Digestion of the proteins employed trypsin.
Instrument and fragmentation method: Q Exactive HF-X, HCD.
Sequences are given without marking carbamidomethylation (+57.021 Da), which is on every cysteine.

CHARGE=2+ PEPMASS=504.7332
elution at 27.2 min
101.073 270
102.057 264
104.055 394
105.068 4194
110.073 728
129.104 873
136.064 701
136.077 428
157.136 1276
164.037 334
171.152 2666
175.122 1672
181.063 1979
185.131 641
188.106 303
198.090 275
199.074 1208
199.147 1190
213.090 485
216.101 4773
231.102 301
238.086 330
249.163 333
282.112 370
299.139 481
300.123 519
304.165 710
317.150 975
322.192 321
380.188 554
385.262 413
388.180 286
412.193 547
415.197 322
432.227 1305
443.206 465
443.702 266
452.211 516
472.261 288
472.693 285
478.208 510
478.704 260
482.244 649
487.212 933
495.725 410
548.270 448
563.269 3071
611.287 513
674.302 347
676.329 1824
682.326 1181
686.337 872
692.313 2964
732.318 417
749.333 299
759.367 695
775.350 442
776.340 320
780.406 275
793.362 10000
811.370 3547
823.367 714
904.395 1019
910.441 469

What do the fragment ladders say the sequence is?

A precursor at m/z 504.7332 with charge 2+ means a neutral mass of 1007.452 Da.

Beginning at water plus a proton (19.018), read the y ions from the C-terminus:
y1 175.122: +156.104 = R
y2 304.165: +129.043 = E
y3 432.227: +128.062 = Q
y4 563.269: +131.042 = M
y5 692.313: +129.044 = E
y6 793.362: +101.049 = T
From the last y ion up to MH+: 215.10 = a mass that would fit N + T, or Q + S

From a start of one proton (1.007), the b ions read from the N-terminal end:
b2 216.101: +215.094 = a mass that would fit N + T, or Q + S
b3 317.150: +101.049 = T

These singly charged ions give only part of the sequence: [215.094]TEMQER.

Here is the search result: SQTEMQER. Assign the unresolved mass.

The gap of 215.094 is SQ, calculated 215.091.
Total: 1007.434 Da calculated, 1007.452 Da from the precursor.

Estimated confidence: secure
Explained peaks:
| m/z | ion |
|---|---|
| 101.073 | immonium Q |
| 102.057 | immonium E |
| 104.055 | immonium M |
| 175.122 | y1 |
| 188.106 | a2 |
| 198.090 | b2-H2O |
| 199.074 | b2-NH3 |
| 213.090 | internal-TE-H2O |
| 216.101 | b2 |
| 231.102 | internal-TE |
| 299.139 | b3-H2O |
| 300.123 | b3-NH3 |
| 304.165 | y2 |
| 317.150 | b3 |
| 388.180 | y6-H2O²⁺ |
| 415.197 | y3-NH3 |
| 432.227 | y3 |
| 452.211 | y7-H2O²⁺ |
| 495.725 | p-H2O²⁺ |
| 563.269 | y4 |
| 674.302 | y5-H2O |
| 692.313 | y5 |
| 775.350 | y6-H2O |
| 776.340 | y6-NH3 |
| 793.362 | y6 |
| 904.395 | y7-NH3 |